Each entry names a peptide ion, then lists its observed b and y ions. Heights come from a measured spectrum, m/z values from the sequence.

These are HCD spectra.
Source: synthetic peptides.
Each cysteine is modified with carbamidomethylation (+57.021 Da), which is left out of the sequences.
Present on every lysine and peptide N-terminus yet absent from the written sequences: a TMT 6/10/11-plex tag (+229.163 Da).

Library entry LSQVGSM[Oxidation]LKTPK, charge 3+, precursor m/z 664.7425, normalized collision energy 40
473.328(1.000) y2, 558.345(0.400) b3, 343.254(0.380) b1, 574.376(0.250) y3, 430.286(0.240) b2,
376.276(0.230) y1, 657.413(0.200) b4, 714.435(0.160) b5, 801.467(0.130) b6, 466.321(0.100) y4(2+),
522.863(0.100) y5(2+), 931.634(0.050) y4, 668.407(0.020) y8(2+), 709.926(0.020) b9(2+), 825.487(0.020) y11(2+),
596.380(0.010) y6(2+), 717.941(0.010) y9(2+), 760.450(0.010) b10(2+), 948.502(0.010) b7

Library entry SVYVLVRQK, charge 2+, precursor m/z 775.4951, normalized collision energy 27
416.271(1.000) b2, 504.334(0.780) y2, 317.202(0.710) b1, 376.276(0.660) y1, 678.402(0.650) b4,
579.334(0.530) b3, 759.504(0.520) y4, 1134.720(0.490) y7, 660.435(0.470) y3, 791.486(0.400) b5,
872.588(0.380) y5, 890.555(0.370) b6, 971.656(0.360) y6, 1233.788(0.280) y8, 1046.656(0.240) b7,
587.861(0.220) b8(2+), 436.798(0.150) y5(2+)

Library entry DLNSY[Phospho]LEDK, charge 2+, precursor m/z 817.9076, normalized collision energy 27
376.276(1.000) y1, 345.197(0.390) b1, 1259.539(0.380) b8, 458.281(0.240) b2, 572.324(0.220) b3,
491.303(0.180) y2, 1177.534(0.120) y7, 1290.618(0.120) y8, 1063.491(0.110) y6, 1144.512(0.110) b7,
733.429(0.090) y4, 659.356(0.070) b4, 620.345(0.060) y3, 902.386(0.030) b5, 976.459(0.030) y5,
1015.470(0.030) b6

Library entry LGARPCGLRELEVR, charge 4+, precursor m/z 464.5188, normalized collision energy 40
274.187(1.000) y2, 175.119(0.740) y1, 400.276(0.410) b2, 614.827(0.360) y10(2+), 516.314(0.240) y4,
403.230(0.210) y3, 471.313(0.210) b3, 645.357(0.210) y5, 343.254(0.200) b1, 527.963(0.200) b12(3+),
566.301(0.200) y9(2+), 314.211(0.190) b4(2+), 471.263(0.190) b7(2+), 404.240(0.130) b9(3+), 527.805(0.120) b8(2+),
447.254(0.110) b10(3+), 457.775(0.110) y7(2+), 486.285(0.110) y8(2+), 442.752(0.070) b6(2+), 484.948(0.060) b11(3+),
504.940(0.050) y13(3+), 560.985(0.040) b13(3+), 410.220(0.030) y10(3+), 670.377(0.030) b10(2+), 362.737(0.020) b5(2+),
462.254(0.020) y11(3+), 728.396(0.020) y12(2+), 941.519(0.020) b7, 401.233(0.010) y6(2+)